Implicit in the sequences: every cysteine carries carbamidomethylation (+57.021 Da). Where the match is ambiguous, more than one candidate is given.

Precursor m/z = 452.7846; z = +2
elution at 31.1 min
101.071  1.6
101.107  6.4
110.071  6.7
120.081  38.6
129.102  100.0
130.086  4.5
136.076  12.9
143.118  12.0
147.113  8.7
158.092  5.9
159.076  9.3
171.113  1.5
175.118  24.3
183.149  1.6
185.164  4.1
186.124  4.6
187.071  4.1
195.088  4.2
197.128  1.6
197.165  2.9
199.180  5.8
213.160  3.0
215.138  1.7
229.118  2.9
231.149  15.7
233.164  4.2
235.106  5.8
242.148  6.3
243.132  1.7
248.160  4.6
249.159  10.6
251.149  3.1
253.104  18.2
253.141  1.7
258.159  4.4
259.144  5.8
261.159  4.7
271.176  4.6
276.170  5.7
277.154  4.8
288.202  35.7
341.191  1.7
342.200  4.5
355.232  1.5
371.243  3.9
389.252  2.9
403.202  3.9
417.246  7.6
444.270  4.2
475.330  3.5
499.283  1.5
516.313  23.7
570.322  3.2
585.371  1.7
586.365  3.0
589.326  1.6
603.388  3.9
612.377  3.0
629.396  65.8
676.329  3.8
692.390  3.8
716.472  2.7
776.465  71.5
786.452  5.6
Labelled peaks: 175.118: y1 | 288.202: y2 | 417.246: y3 | 516.313: y4 | 629.396: y5 | 776.465: y6 | 276.170: b2 | 389.252: b3 | 158.092: y1-NH3 | 271.176: y2-NH3 | 499.283: y4-NH3 | 258.159: b2-H2O | 259.144: b2-NH3 | 371.243: b3-H2O | 101.107: a1 | 444.270: p-NH3++ | 185.164: int. LV-CO | 213.160: int. LV | 215.138: int. EL-CO | 229.118: int. VE | 233.164: int. FL-CO | 243.132: int. EL | 261.159: int. FL | 342.200: int. LVE | 120.081: Imm-F
Candidate: KFLVELR
Estimated probability: 99%
Modified residues: none
Formula: C43H73N11O10
Precursor error: +0.5 ppm
Explained intensity: 53%
Bonds covered: 6 of 6

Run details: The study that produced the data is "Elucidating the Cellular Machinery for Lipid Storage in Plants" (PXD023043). Species of origin: Nicotiana benthamiana. Experimental condition: material: leaf GFP affinity capture eluate; extract: GFP-Trap pull-down, in-gel trypsin digest. Enzyme: trypsin. Data acquired on Q Exactive.